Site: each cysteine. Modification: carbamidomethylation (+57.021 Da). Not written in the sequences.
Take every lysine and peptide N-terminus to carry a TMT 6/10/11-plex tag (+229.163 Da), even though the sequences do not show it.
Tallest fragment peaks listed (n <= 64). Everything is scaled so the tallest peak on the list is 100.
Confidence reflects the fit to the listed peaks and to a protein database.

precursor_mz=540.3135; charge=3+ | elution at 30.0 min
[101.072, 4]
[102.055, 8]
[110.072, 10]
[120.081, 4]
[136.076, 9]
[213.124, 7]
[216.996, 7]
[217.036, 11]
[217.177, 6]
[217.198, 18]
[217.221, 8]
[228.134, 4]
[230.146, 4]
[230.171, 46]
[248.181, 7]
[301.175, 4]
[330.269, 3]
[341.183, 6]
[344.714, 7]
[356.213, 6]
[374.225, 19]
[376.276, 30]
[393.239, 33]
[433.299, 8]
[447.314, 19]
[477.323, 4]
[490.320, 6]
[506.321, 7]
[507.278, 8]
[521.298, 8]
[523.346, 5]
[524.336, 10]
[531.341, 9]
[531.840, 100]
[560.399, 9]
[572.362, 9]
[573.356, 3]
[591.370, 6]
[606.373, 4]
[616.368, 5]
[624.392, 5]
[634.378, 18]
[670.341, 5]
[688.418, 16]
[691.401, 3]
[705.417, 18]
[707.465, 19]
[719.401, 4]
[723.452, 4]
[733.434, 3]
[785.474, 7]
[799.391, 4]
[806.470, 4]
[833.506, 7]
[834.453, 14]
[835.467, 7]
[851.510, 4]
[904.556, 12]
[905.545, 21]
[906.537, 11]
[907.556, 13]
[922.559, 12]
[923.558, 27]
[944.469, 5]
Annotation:
376.276: y1
490.320: y2
591.370: y3
688.418: y4
344.714: y4^2
785.474: y5
393.239: b1
506.321: b2
634.378: b3
705.417: b4
834.453: b5
573.356: y3-H2O
616.368: b3-H2O
101.072: Imm-Q
102.055: Imm-E
136.076: Imm-Y
230.171: tag ion
Top candidate: YIQAEPPTNK
Conf.: 99%
Monoisotopic mass: 1617.9132 Da | Matched intensity: 33% | Backbone bonds with an ion: 9 of 9 | Taxon: Rattus norvegicus | Measured neutral mass: 1617.919 Da | Residues the ladder does not order: none

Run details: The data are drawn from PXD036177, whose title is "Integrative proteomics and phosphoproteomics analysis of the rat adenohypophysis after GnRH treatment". organism=Rattus norvegicus. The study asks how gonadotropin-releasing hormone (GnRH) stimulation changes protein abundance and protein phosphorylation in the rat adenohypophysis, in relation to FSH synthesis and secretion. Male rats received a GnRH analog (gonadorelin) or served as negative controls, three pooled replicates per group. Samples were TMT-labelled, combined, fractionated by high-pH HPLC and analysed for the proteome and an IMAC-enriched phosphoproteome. Recorded for this sample: material: adenohypophysis; multiplexed conditions: negative control and GnRH (gonadorelin) treated. The protease here was trypsin. Tandem mass spectra were obtained on Q Exactive HF by means of HCD fragmentation.